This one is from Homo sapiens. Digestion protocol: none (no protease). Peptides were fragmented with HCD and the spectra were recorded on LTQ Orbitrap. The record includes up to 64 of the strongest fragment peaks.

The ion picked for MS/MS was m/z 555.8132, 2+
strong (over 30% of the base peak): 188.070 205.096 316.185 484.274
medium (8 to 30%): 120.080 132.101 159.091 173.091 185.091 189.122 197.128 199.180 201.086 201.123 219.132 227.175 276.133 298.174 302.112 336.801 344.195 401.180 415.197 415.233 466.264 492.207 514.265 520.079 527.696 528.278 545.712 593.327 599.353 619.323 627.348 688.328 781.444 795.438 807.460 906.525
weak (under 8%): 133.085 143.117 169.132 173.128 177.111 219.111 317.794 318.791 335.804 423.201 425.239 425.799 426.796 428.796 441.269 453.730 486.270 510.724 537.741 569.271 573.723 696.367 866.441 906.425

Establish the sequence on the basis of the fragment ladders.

The precursor ion (m/z 555.8132, charge 2+) has a neutral mass of 1109.612 Da.

y series, read from the C-terminus, starting from water plus a proton (19.018):
y1 132.101: +113.083 = L/I
y2 219.132: +87.031 = S
y3 316.185: +97.053 = P
y5 484.274: +168.089 = possibly A + P (order not shown)
Spacing between the final y ion and MH+: 626.35 = residues left unassigned

b series (read from the N-terminus; start 1.007, a proton):
b2 227.175: +226.168 = a mass that would fit L/I + L/I
b4 528.278: +301.103 = possibly D + W (order not shown)
b5 627.348: +99.070 = V
b7 795.438: +168.090 = possibly A + P (order not shown)
From the final b ion to the whole peptide (MH+ minus water): 297.17 = residues left unassigned

Combined: (226.168 Da)(301.103 Da)V(168.090 Da)PSL. These steps give only the mass of each gap. Leu and Ile weigh the same, so both are written L.

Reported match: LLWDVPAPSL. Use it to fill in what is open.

LL weighs 226.168, for the gap of 226.168.
WD weighs 301.106, for the gap of 301.103.
PA weighs 168.090, for the gap of 168.090.
Whole peptide: calculated 1109.612 Da, measured 1109.612.

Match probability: 99%
Fragment ions:
- 132.101: y1
- 219.132: y2
- 316.185: y3
- 484.274: y5
- 227.175: b2
- 528.278: b4
- 627.348: b5
- 795.438: b7
- 201.123: y2-H2O
- 298.174: y3-H2O
- 466.264: y5-H2O
- 866.441: y8-H2O
- 199.180: a2
- 599.353: a5
- 401.180: internal-WDV
- 415.197: internal-LWD
- 514.265: internal-LWDV
- 159.091: imm(W)